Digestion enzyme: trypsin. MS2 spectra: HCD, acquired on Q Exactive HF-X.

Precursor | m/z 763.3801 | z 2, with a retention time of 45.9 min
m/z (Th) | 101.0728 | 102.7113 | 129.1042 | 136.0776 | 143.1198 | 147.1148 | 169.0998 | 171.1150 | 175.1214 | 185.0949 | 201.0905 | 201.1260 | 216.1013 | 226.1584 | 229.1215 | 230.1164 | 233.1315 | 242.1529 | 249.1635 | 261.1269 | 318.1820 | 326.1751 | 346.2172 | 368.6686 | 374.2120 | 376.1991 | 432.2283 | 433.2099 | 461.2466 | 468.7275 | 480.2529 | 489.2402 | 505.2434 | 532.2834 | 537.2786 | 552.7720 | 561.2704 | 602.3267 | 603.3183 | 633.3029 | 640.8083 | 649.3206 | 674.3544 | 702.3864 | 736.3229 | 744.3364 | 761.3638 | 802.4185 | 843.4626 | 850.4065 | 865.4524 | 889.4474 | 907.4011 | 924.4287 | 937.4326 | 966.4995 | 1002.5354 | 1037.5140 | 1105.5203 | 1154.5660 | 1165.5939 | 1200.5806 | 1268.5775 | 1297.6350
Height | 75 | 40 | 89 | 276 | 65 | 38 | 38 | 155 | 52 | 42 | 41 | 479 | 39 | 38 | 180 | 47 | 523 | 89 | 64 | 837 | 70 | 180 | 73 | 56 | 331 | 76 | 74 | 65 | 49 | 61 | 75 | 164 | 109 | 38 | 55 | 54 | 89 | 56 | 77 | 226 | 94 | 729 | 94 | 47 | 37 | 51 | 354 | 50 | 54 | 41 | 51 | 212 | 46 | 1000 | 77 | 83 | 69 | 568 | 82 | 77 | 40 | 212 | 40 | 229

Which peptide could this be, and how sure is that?
DLPYIYQQENSR (0.99)

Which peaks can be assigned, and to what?
101.0728 [imm Q] | 136.0776 [imm Y] | 175.1214 [y1] | 201.1260 [a2] | 229.1215 [b2] | 233.1315 [int(PY-CO)] | 261.1269 [int(PY)] | 326.1751 [b3] | 374.2120 [int(LPY)] | 376.1991 [y3] | 461.2466 [a4] | 489.2402 [b4] | 505.2434 [y4] | 537.2786 [int(PYIY)] | 602.3267 [b5] | 633.3029 [y5] | 640.8083 [y10-NH3 2+] | 649.3206 [y10 2+] | 744.3364 [y6-NH3] | 761.3638 [y6] | 907.4011 [y7-NH3] | 924.4287 [y7] | 1037.5140 [y8] | 1200.5806 [y9] | 1297.6350 [y10]
Another precursor seems to contribute: VAAEGMTYVAVDGNK, 2+, precursor 762.88. Ions: 147.1148 [y1] | 171.1150 [b2] | 242.1529 [b3] | 318.1820 [y3] | 433.2099 [y4] | 532.2834 [y5] | 603.3183 [y6] | 702.3864 [y7] | 865.4524 [y8] | 966.4995 [y9] | 1154.5660 [y11]